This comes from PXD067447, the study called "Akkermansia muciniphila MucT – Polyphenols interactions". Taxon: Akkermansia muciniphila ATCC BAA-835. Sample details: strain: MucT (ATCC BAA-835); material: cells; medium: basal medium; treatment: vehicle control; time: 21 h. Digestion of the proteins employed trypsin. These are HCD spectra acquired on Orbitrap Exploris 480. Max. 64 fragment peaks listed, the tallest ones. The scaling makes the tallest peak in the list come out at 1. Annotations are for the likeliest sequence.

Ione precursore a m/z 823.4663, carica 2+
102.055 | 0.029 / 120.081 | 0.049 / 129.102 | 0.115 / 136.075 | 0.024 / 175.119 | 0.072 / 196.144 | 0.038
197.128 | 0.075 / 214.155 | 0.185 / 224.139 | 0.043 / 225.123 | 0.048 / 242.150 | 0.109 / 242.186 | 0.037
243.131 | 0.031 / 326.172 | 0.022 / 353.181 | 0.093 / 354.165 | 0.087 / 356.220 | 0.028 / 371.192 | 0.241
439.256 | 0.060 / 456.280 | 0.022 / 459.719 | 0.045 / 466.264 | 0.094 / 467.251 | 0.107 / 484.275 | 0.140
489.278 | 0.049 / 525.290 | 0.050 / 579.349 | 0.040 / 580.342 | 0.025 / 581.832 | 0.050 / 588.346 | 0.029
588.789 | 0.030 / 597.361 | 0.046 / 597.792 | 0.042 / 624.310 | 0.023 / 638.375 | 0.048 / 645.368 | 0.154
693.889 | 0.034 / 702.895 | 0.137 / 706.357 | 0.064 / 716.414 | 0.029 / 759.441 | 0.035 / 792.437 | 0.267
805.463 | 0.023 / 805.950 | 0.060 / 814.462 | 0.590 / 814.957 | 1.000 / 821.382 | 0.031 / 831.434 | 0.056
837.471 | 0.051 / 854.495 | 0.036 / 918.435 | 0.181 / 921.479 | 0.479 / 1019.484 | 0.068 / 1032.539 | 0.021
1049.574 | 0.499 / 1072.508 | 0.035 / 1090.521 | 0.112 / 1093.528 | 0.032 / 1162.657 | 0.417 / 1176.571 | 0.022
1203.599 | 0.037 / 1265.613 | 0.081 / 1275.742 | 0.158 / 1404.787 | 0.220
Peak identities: 175.119 [y1 +R]; 489.278 [y4 +NSI]; 588.346 [y5 +V]; 645.368 [y6 +G]; 792.437 [y7 +F]; 921.479 [y8 +E]; 1049.574 [y9 +K]; 525.290 [y9++]; 1162.657 [y10 +L]; 581.832 [y10++]; 1275.742 [y11 +I]; 638.375 [y11++]; 1404.787 [y12 +E]; 702.895 [y12++]; 759.441 [y13++ +I]; 242.150 [b2 +QI]; 371.192 [b3 +E]; 484.275 [b4 +I]; 597.361 [b5 +L]; 854.495 [b7 +KE]; 1032.539 [y9-NH3]; 693.889 [y12-H2O++]; 224.139 [b2-H2O]; 225.123 [b2-NH3]; 353.181 [b3-H2O]; 354.165 [b3-NH3]; 466.264 [b4-H2O]; 467.251 [b4-NH3]; 579.349 [b5-H2O]; 837.471 [b7-NH3]; 214.155 [a2]; 456.280 [a4]; 814.462 [precursor-H2O++]; 814.957 [precursor-NH3++]; 242.186 [LK internal]; 356.220 [IEI internal]; 102.055 [imm. E]; 120.081 [imm. F]
Proposed peptides:
* QIEILKEFGVNSIR, probability 99%
Modifications: none
Monoisotopic mass: 1644.9199 Da
Bonds covered: 11 of 13
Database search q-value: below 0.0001
Taxon: Akkermansia muciniphila
Measured neutral mass: 1644.918 Da
Looks chimeric with: KVQGGFVDFDTAIATPDAMTEVR (3+, m/z 823.41): 706.357 [y6]; 821.382 [y7]; 831.434 [b8]; 918.435 [y8]; 1019.484 [y9]; 1090.521 [y10]; 1093.528 [b10]; 1203.599 [y11]; 1265.613 [b12]